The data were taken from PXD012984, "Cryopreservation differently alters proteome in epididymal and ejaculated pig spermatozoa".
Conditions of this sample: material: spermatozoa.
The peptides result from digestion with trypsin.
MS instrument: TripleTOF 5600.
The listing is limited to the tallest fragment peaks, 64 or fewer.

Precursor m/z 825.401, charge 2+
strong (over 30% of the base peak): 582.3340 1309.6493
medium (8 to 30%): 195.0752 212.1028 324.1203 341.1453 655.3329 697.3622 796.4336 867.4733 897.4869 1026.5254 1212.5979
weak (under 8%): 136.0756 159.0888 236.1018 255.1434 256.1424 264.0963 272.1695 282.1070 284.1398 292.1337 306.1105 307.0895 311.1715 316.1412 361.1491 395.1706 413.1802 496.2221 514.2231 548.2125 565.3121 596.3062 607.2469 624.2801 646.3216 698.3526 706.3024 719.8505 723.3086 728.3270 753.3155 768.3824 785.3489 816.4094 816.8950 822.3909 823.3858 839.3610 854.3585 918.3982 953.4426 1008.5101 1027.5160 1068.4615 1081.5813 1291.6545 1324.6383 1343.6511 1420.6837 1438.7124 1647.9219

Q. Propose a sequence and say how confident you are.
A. NPEPWETVDPNVPR (near certain)

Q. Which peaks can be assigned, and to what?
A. 272.1695 y2, 582.3340 y5, 697.3622 y6, 796.4336 y7, 897.4869 y8, 1026.5254 y9, 1212.5979 y10, 1309.6493 y11, 655.3329 y11^2, 1438.7124 y12, 719.8505 y12^2, 768.3824 y13^2, 212.1028 b2, 341.1453 b3, 624.2801 b5, 753.3155 b6, 854.3585 b7, 953.4426 b8, 1068.4615 b9, 255.1434 y2-17, 565.3121 y5-17, 1008.5101 y9-18, 1291.6545 y11-18, 646.3216 y11-18^2, 1420.6837 y12-18, 195.0752 b2-17, 324.1203 b3-17, 607.2469 b5-17, 816.4094 prec-18^2, 816.8950 prec-17^2, 256.1424 int(PW-28), 284.1398 int(PW), 311.1715 int(PNV), 395.1706 int(EPW-18), 413.1802 int(EPW), 728.3270 int(PWETVD), 159.0888 W immonium

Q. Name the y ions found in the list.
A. y2, y5, y6, y7, y8, y9, y10, y11, y12 and y13.

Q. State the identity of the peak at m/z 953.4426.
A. The peak at m/z 953.4426 is b8: the first 8 residues (NPEPWETV), charge 1+.